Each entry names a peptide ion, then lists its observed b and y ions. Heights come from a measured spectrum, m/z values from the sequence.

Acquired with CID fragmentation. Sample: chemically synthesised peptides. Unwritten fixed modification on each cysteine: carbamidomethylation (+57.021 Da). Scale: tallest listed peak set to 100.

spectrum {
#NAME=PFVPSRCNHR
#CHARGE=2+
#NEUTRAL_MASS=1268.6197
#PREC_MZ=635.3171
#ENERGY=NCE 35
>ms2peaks
245.128; 61 "b2"
312.178; 8 "y2"
344.197; 26 "b3"
371.680; 2 "y5++"
426.221; 6 "y3"
441.250; 3 "b4"
463.722; 25 "y7++"
479.732; 1 "b8++"
513.257; 8 "y8++"
528.282; 2 "b5"
548.261; 7 "b9++"
586.251; 18 "y4"
586.791; 21 "y9++"
684.383; 7 "b6"
829.385; 2 "y6"
844.413; 4 "b7"
926.437; 14 "y7"
958.456; 13 "b8"
1025.506; 3 "y8"
1095.515; 100 "b9"
}

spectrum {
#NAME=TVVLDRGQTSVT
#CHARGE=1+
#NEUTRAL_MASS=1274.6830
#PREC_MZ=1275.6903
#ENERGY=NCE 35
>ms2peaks
528.303; 2 "b5"
684.404; 21 "b6"
741.425; 5 "b7"
748.395; 100 "y7"
863.422; 7 "y8"
869.484; 7 "b8"
970.532; 4 "b9"
976.506; 4 "y9"
1057.564; 15 "b10"
1075.574; 5 "y10"
1156.632; 54 "b11"
1174.643; 47 "y11"
}

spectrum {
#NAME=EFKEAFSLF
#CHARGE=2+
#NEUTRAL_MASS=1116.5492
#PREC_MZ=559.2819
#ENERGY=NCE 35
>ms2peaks
166.086; 39 "y1"
267.632; 3 "b4++"
277.118; 6 "b2"
279.170; 26 "y2"
303.150; 3 "b5++"
366.202; 45 "y3"
376.684; 3 "b6++"
405.213; 8 "b3"
420.200; 10 "b7++"
421.226; 3 "y7++"
476.742; 100 "b8++"
494.761; 6 "y8++"
513.271; 45 "y4"
534.256; 8 "b4"
584.308; 5 "y5"
605.293; 10 "b5"
713.350; 16 "y6"
752.361; 23 "b6"
839.393; 15 "b7"
841.445; 11 "y7"
952.477; 60 "b8"
}

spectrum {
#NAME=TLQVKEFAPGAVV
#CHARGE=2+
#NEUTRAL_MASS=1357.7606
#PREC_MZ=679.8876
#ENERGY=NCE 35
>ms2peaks
215.139; 2 "b2"
217.155; 2 "y2"
288.192; 2 "y3"
343.198; 3 "b3"
345.213; 2 "y4"
423.740; 2 "b7++"
442.266; 73 "y5"
508.792; 3 "y10++"
513.303; 26 "y6"
536.295; 2 "b10++"
570.361; 5 "b5"
571.814; 16 "b11++"
572.822; 30 "y11++"
621.348; 96 "b12++"
629.364; 2 "y12++"
660.372; 3 "y7"
699.404; 4 "b6"
789.414; 3 "y8"
846.472; 27 "b7"
917.509; 100 "y9"
1014.562; 2 "b9"
1016.578; 6 "y10"
1071.583; 1 "b10"
1142.620; 14 "b11"
1144.636; 3 "y11"
}

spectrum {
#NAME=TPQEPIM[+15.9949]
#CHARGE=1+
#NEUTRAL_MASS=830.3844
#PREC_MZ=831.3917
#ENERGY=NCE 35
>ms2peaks
279.137; 7 "y2"
327.166; 4 "b3"
376.190; 100 "y3"
456.209; 46 "b4"
505.233; 10 "y4"
553.262; 8 "b5"
633.291; 9 "y5"
666.346; 63 "b6"
}

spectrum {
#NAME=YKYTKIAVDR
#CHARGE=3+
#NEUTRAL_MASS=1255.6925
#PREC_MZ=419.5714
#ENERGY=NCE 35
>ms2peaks
175.119; 12 "y1"
228.118; 1 "b3++"
230.629; 3 "y4++"
287.171; 13 "y5++"
290.146; 7 "y2"
292.166; 16 "b2"
342.689; 7 "b5++"
351.219; 10 "y6++"
389.214; 30 "y3"
399.231; 25 "b6++"
401.743; 18 "y7++"
434.750; 5 "b7++"
455.229; 5 "b3"
460.251; 60 "y4"
483.274; 100 "y8++"
484.284; 71 "b8++"
541.798; 8 "b9++"
547.322; 35 "y9++"
556.277; 4 "b4"
573.336; 25 "y5"
684.372; 14 "b5"
701.430; 4 "y6"
}

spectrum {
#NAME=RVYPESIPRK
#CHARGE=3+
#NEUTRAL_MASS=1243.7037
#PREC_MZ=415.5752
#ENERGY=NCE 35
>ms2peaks
200.637; 8 "y3++"
256.177; 3 "b2"
257.179; 3 "y4++"
258.650; 5 "b4++"
300.695; 20 "y5++"
323.171; 3 "b5++"
366.687; 6 "b6++"
400.267; 100 "y3"
419.240; 19 "b3"
513.351; 7 "y4"
549.806; 3 "b9++"
600.383; 26 "y5"
645.336; 22 "b5"
729.425; 2 "y6"
732.367; 24 "b6"
845.452; 3 "b7"
}

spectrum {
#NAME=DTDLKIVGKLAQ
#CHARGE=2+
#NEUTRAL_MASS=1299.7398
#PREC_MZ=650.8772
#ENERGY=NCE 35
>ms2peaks
217.082; 4 "b2"
218.114; 11 "y2"
331.198; 7 "y3"
332.109; 47 "b3"
343.690; 2 "b6++"
393.224; 9 "b7++"
421.735; 2 "b8++"
428.784; 11 "y8++"
445.193; 31 "b4"
459.293; 11 "y4"
485.782; 51 "b9++"
516.314; 76 "y5"
542.324; 44 "b10++"
542.840; 40 "y10++"
573.288; 18 "b5"
577.843; 44 "b11++"
593.364; 93 "y11++"
615.382; 100 "y6"
686.372; 38 "b6"
728.466; 82 "y7"
785.440; 47 "b7"
842.462; 16 "b8"
856.561; 42 "y8"
969.646; 11 "y9"
970.557; 29 "b9"
1083.641; 29 "b10"
1084.672; 20 "y10"
1154.678; 49 "b11"
}